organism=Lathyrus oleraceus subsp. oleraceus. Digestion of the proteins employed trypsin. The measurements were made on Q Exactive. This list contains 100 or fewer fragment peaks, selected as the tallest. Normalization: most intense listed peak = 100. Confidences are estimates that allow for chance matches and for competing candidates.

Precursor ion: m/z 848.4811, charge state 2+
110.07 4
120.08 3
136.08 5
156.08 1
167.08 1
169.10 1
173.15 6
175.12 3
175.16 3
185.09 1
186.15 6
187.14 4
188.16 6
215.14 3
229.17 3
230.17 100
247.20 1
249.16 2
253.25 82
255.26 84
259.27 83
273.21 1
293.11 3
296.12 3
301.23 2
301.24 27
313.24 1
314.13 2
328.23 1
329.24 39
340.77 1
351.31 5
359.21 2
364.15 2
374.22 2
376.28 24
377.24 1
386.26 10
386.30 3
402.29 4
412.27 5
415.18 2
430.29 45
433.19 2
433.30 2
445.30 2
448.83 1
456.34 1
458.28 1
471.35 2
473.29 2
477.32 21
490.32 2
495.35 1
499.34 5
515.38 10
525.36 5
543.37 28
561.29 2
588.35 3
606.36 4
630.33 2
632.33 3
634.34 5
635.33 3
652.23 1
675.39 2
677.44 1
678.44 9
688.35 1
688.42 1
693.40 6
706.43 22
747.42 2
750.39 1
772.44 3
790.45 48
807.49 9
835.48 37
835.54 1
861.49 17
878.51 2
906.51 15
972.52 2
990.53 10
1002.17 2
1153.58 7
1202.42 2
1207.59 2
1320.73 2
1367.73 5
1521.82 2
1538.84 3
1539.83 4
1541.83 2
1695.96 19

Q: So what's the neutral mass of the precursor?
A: Computed: 1694.948 Da. Method: (m/z − 1.00728) × 2.

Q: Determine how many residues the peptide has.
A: Residues: 11.

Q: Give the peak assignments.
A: 376.28 is y_1 +K[TMT6plex], 477.32 is y_2 +T, 606.36 is y_3 +E, 693.40 is y_4 +S, 790.45 is y_5 +P, 861.49 is y_6 +A, 990.53 is y_7 +E, 1367.73 is y_10 +TLY, 329.24 is b_1 +[TMT6plex]-V, 430.29 is b_2 +T, 543.37 is b_3 +L, 706.43 is b_4 +Y, 835.48 is b_5 +E, 906.51 is b_6 +A, 588.35 is y_3-18, 675.39 is y_4-18, 772.44 is y_5-18, 972.52 is y_7-18, 412.27 is b_2-18, 525.36 is b_3-18, 688.42 is b_4-18, 301.24 is a_1, 402.29 is a_2, 515.38 is a_3, 678.44 is a_4, 807.49 is a_5, 878.51 is a_6, 1695.96 is parent, 167.08 is internal PS-18, 169.10 is internal AP, 185.09 is internal PS, 187.14 is internal TL-28, 215.14 is internal TL, 293.11 is internal YE, 296.12 is internal PSE-18, 314.13 is internal PSE, 364.15 is internal YEA, 415.18 is internal PSET, 136.08 is Imm-Y, 230.17 is tag ion

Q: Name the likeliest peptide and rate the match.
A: [TMT6plex]-VTLYEAPSETK[TMT6plex]
ID confidence: near certain

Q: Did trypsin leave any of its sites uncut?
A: None were missed.